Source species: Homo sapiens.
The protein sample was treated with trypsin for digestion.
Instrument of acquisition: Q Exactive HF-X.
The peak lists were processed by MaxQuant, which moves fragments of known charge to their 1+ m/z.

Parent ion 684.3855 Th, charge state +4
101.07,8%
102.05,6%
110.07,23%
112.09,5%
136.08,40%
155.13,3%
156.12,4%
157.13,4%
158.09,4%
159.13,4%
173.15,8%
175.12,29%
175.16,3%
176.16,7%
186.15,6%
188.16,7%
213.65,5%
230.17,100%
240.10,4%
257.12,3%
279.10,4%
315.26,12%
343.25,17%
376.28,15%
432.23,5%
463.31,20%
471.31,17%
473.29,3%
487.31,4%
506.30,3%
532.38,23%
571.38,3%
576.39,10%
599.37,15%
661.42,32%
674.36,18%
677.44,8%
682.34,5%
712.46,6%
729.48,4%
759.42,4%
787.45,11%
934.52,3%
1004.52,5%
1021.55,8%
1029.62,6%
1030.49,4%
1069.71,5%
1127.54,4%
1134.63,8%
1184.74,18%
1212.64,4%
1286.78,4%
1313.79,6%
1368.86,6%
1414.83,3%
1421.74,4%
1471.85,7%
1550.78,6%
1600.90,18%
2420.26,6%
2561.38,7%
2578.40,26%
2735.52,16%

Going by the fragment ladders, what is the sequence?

From precursor m/z 684.3855 and charge 4+, the neutral mass comes to 2733.513 Da.

y-ion series, C-terminus onward, starting at 19.018 (water plus a proton):
y1 175.12: +156.10 = R
y2 532.38: +357.26 = K(+229.16)
y3 661.42: +129.04 = E
y? 934.52: +273.10 = perhaps C(+57.02) + L/I, or S + W (order unknown)
y? 1021.55: +87.03 = S
y? 1134.63: +113.08 = L/I
y? 1421.74: +287.11 = perhaps T + W (order unknown)
y? 1550.78: +129.04 = E
From the final y ion to the whole peptide (MH+): 1183.74 = a gap that this step does not resolve

b ions: N-terminus first, starting mass one proton (1.007):
b1 343.25: +342.24 = L/I with the terminal +229.16
b2 471.31: +128.06 = Q
b3 599.37: +128.06 = Q
b4 712.46: +113.09 = L/I
b5 1069.71: +357.25 = K(+229.16)
b6 1184.74: +115.03 = D
b7 1313.79: +129.05 = E
b8 1414.83: +101.04 = T
b9 1471.85: +57.02 = G
b10 1600.90: +129.05 = E

These steps get as far as (+229.16)-LQQLK(+229.16)DETGELS<gap 273.10>EK(+229.16)R, leaving the gaps open. Any L could be I.

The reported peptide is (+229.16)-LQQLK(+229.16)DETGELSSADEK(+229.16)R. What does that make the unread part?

Gap 273.10 -> SAD (273.096)
The peptide's calculated mass is 2733.512 Da.

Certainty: very high, 99%
Peak assignments: y1 = 175.12 | y2 = 532.38 | y3 = 661.42 | y6 = 934.52 | y7 = 1021.55 | y8 = 1134.63 | y11 = 1421.74 | y12 = 1550.78 | b1 = 343.25 | b2 = 471.31 | b3 = 599.37 | b4 = 712.46 | b5 = 1069.71 | b6 = 1184.74 | b7 = 1313.79 | b8 = 1414.83 | b9 = 1471.85 | b10 = 1600.90 | y1-NH3 = 158.09 | y4-NH3 = 759.42 | y7-NH3 = 1004.52 | a1 = 315.26 | a3 = 571.38 | Q immonium = 101.07 | E immonium = 102.05 | R-NH3 immonium = 112.09 | cleaved tag = 230.17